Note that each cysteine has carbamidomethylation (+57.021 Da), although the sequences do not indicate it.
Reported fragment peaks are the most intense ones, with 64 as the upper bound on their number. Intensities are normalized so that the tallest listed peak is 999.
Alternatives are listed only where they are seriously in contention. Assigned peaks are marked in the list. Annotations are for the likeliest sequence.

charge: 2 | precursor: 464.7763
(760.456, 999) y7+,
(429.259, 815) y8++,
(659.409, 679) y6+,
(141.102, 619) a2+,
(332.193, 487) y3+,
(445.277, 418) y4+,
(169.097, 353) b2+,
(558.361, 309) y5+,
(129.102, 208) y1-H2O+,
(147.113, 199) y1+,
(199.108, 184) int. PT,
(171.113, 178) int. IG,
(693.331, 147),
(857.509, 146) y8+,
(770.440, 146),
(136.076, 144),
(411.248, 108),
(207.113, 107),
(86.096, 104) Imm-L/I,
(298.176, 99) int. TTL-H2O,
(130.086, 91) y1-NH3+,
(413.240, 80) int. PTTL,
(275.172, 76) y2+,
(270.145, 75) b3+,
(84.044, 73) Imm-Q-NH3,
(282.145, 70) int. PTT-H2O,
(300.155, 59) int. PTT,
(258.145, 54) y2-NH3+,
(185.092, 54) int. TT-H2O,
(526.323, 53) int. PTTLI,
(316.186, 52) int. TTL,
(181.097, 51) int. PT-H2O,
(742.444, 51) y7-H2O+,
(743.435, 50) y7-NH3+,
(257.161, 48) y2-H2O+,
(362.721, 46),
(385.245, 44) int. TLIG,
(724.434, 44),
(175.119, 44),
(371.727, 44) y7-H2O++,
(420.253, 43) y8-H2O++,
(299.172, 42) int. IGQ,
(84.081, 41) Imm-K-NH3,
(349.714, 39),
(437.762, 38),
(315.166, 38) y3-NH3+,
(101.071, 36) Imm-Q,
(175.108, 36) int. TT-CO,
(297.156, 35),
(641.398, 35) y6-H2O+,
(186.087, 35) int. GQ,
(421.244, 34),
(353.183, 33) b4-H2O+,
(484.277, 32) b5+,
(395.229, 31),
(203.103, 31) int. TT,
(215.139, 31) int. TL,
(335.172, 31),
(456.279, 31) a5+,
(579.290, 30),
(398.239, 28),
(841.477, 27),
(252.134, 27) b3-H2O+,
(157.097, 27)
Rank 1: APTTLIGQK
Match confidence: 0.99
Other possibilities: none
Modified residues: none
Chemical formula: C41H73N11O13
Calculated mass: 927.5389 Da
Mass error: -1.0 ppm
Precursor neutral mass: 927.538 Da
Cleavage: one end was not made by the enzyme
Order taken from the database: none

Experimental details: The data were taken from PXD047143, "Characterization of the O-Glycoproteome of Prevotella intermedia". The analysed material came from Prevotella intermedia ATCC 25611 = DSM 20706. The sample: strain: ATCC 25611. Peptides were generated by digestion with trypsin. MS used: Orbitrap Fusion Lumos.